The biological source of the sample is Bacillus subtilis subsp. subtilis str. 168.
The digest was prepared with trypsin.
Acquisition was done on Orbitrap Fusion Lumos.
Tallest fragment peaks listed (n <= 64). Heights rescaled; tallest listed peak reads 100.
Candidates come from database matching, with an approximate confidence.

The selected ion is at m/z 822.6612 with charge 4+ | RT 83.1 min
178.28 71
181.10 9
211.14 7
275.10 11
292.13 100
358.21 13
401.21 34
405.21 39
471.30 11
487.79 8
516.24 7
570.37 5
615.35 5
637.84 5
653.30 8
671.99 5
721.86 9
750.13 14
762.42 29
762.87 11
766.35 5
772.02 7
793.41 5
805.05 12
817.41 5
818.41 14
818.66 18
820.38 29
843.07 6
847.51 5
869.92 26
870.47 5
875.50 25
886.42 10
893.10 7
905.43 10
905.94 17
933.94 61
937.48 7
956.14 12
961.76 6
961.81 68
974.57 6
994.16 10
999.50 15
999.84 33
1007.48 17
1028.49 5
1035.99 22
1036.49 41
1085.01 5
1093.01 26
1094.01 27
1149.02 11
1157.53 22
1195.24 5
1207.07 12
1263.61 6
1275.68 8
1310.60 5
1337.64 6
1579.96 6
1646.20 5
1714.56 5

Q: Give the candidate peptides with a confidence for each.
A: YQIPLFIVENGFGAVDTLEEDGKVHDPER
Match confidence: 99%
Other possibilities: n/a

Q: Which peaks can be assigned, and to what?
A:
- b2, 292.13
- y26³⁺, 961.81
- y17²⁺, 933.94
- y19²⁺ iso1, 1036.49
- b3, 405.21
- y3, 401.21
- y27³⁺ iso1, 999.84
- b6, 762.42
- y14²⁺, 820.38
- y20²⁺, 1093.01
- y15²⁺, 869.92
- b7, 875.50
- y19²⁺, 1035.99
- y21²⁺, 1157.53
- precursor-NH3⁴⁺ iso1, 818.66
- y16²⁺ iso1, 905.94
- y18²⁺, 1007.48
- y27³⁺, 999.50
- precursor-NH3⁴⁺, 818.41
- internal PLF, 358.21
- y22³⁺, 805.05
- y22²⁺, 1207.07
- b2-NH3, 275.10
- y13²⁺, 762.87
- y21-NH3²⁺, 1149.02
- internal IPLF, 471.30
- y16²⁺, 905.43
- y5, 653.30
- y21³⁺, 772.02
- y4, 516.24
- y8, 937.48
- internal IP, 211.14
- y23²⁺, 1263.61
- b8, 974.57
- internal PLFIV, 570.37
- b5, 615.35
- y18³⁺, 671.99
- a7, 847.51
- y11, 1310.60

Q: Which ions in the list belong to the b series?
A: b2, b3, b5, b6, b7 and b8.

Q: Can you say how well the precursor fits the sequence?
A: The theoretical m/z is 822.6609, which gives an error of +0.3 ppm.